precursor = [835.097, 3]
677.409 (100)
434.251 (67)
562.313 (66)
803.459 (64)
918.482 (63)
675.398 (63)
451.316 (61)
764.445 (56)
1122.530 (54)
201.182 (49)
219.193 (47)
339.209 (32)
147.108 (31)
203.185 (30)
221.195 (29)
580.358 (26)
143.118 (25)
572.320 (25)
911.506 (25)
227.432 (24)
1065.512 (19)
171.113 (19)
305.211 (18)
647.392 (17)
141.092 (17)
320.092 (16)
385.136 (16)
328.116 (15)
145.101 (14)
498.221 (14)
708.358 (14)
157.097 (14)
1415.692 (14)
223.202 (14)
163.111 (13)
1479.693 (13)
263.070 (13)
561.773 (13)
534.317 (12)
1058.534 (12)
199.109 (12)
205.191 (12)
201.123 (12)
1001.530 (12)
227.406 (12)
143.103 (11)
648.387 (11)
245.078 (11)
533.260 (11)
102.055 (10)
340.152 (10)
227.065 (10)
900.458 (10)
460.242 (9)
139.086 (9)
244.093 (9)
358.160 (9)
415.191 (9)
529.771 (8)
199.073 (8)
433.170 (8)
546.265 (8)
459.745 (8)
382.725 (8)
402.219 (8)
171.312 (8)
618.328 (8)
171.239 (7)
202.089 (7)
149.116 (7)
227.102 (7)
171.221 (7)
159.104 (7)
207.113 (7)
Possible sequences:
1. [iTRAQ8plex]-EQLQDM[Oxidation]GLEDLFSPEK[iTRAQ8plex]	firm, 99%
Mods: an iTRAQ 8-plex tag on the N-terminus, oxidation on M6 and an iTRAQ 8-plex tag on K16 | Calculated monoisotopic mass: 2502.2773 Da | Backbone bonds with an ion: 13 of 15 | Precursor neutral mass: 2502.269 Da | Residues whose order the peaks leave open: L8-D10
Assigned peaks: 451.316: y1 | 580.358: y2 | 677.409: y3 | 339.209: y3++ | 764.445: y4 | 382.725: y4++ | 911.506: y5 | 434.251: b1 | 562.313: b2 | 675.398: b3 | 803.459: b4 | 918.482: b5 | 1065.512: b6 | 1122.530: b7 | 1479.693: b10 | 900.458: b5-H2O | 1058.534: b7-CH4SO | 1415.692: b10-CH4SO | 534.317: a2 | 647.392: a3 | 143.118: internal GL-CO | 171.113: internal GL | 199.109: internal PE-CO | 227.065: internal ED-H2O | 227.102: internal PE | 244.093: internal QD | 245.078: internal ED | 263.070: internal DM[Oxidation] | 320.092: internal DM[Oxidation]G | 358.160: internal LED | 102.055: immonium E | 305.211: cleaved tag

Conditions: The sample comes from Capra hircus. Conditions of this sample: strain: Anhui white goat; material: ovary; itraq mix: prepubertal and pubertal ovaries. Enzymatic digestion was performed using trypsin. Instrument = Q Exactive HF.